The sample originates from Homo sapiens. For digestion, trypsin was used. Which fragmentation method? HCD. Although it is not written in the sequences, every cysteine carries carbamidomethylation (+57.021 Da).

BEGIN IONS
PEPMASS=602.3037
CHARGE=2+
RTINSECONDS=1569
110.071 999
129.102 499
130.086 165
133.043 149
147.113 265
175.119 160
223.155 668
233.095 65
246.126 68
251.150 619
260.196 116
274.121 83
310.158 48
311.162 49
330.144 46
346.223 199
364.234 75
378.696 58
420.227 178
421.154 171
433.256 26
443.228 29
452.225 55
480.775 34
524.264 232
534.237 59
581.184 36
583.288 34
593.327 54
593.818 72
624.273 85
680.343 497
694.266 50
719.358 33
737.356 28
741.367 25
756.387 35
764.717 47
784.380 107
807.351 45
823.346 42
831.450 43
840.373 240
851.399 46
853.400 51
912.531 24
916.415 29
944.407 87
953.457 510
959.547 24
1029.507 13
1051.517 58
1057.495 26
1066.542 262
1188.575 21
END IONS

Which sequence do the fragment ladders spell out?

Charge 2+ and m/z 602.3037 put the neutral mass of the precursor at 1202.593 Da.

Take water plus a proton (19.018) as the start and read the y series from the C-terminus:
y1 147.113: +128.095 = K
y2 260.196: +113.083 = L/I
y3 420.227: +160.031 = C(+57.02)
y4 583.288: +163.061 = Y
y5 680.343: +97.055 = P
y6 840.373: +160.030 = C(+57.02)
y7 953.457: +113.084 = L/I
y8 1066.542: +113.085 = L/I
What is left from the last y ion to MH+: 137.06 = H

b ladder (N-terminus first), start = proton (1.007):
b2 251.150: +250.143 = a gap, perhaps H + L/I
b3 364.234: +113.084 = L/I
b4 524.264: +160.030 = C(+57.02)
b6 784.380: +260.116 = a gap, perhaps L/I + M(+15.99), or P + Y
b7 944.407: +160.027 = C(+57.02)
b8 1057.495: +113.088 = L/I
From the end of the b ladder to the whole peptide (MH+, less water): 128.09 = K

Match: HLLCPYCLK, calculated mass 1202.594 Da. Note that the steps do not separate L from I.

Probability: 99%
Annotated peaks: [(110.07, "immonium H"), (223.16, "a2"), (251.15, "b2"), (953.46, "y7"), (129.10, "y1-H2O"), (680.34, "y5"), (147.11, "y1"), (1066.54, "y8"), (840.37, "y6"), (524.26, "b4"), (346.22, "b3-H2O"), (420.23, "y3"), (421.15, "int. CPY"), (130.09, "y1-NH3"), (133.04, "immonium C(cam)"), (260.20, "y2"), (784.38, "b6"), (944.41, "b7"), (274.12, "int. LC"), (364.23, "b3"), (246.13, "int. LC-CO"), (534.24, "int. LCPY"), (311.16, "b5^2"), (823.35, "y6-NH3"), (581.18, "int. CPYC"), (756.39, "a6"), (583.29, "y4"), (916.42, "a7"), (1057.50, "b8")]